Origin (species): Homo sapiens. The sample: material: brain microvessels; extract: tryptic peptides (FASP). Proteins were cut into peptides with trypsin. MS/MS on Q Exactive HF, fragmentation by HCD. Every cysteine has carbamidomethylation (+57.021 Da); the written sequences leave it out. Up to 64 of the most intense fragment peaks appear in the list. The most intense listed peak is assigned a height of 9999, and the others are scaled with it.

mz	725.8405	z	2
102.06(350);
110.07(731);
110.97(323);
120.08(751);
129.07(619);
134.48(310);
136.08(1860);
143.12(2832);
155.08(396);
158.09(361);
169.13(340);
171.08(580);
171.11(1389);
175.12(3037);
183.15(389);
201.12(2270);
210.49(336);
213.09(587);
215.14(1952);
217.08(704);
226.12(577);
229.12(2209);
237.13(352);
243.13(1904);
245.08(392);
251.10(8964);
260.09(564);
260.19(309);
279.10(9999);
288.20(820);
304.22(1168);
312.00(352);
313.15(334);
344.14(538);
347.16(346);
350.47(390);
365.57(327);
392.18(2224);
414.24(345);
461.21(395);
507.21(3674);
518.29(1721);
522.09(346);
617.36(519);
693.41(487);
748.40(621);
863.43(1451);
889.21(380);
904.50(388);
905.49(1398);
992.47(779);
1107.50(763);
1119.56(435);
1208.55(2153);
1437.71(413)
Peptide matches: {"LETDEDMVTEIR": "99%"}
Mods: none | Formula: C59H99N15O25S | Precursor error: +0.5 ppm | Cleavages seen: 9 of 11 | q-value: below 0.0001 | Protein: Splicing factor 3B subunit 3 (SF3B3, Q15393) | Termini: one end was not made by the enzyme
Assignments: 102.06 = imm. E, 158.09 = y1-NH3, 175.12 = y1, 215.14 = a2, 243.13 = b2, 288.20 = y2, 461.21 = internal-MVTE, 518.29 = y4, 617.36 = y5, 748.40 = y6, 863.43 = y7, 992.47 = y8, 1107.50 = y9, 1208.55 = y10